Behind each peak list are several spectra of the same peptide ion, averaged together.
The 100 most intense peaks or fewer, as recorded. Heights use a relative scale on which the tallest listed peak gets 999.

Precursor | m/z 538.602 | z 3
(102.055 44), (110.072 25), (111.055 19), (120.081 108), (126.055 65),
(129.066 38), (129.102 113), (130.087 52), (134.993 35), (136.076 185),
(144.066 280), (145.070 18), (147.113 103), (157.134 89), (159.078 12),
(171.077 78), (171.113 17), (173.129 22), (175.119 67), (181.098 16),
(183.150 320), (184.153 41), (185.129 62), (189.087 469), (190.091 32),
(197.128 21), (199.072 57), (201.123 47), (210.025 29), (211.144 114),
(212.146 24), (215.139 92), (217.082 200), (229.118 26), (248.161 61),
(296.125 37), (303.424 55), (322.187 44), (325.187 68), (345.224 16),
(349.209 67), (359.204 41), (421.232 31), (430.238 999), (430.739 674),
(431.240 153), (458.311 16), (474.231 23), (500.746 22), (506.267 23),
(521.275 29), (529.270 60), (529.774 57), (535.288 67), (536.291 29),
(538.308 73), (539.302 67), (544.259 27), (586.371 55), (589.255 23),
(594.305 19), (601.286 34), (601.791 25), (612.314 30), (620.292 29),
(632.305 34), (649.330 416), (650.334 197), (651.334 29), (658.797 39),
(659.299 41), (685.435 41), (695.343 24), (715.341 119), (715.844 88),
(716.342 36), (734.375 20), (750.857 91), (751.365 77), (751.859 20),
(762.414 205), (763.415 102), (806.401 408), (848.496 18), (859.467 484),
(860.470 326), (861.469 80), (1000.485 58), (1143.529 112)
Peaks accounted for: y1 +R = 175.119, y3 +SP = 359.204, y4 +D = 474.231, y5 +D = 589.255, y8 +PWK = 1000.485, y8++ = 500.746, y9++ +S = 544.259, y10++ +N = 601.286, y11++ +D = 658.797, y12++ +L = 715.341, y13++ +A = 750.857, b2 +IA = 185.129, a2 = 157.134, y10++ isotope = 601.791, y11++ isotope = 659.299, y12++ isotope = 715.844, y12++ 2nd isotope = 716.342, y13++ isotope = 751.365, y13++ 2nd isotope = 751.859
Plausible peptides:
1. IALDNSPWKDDSPR [good]
Modifications: none; Calculated mass: 1612.7845 Da

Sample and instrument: Sample organism: Escherichia coli. Spectra were acquired by HCD fragmentation.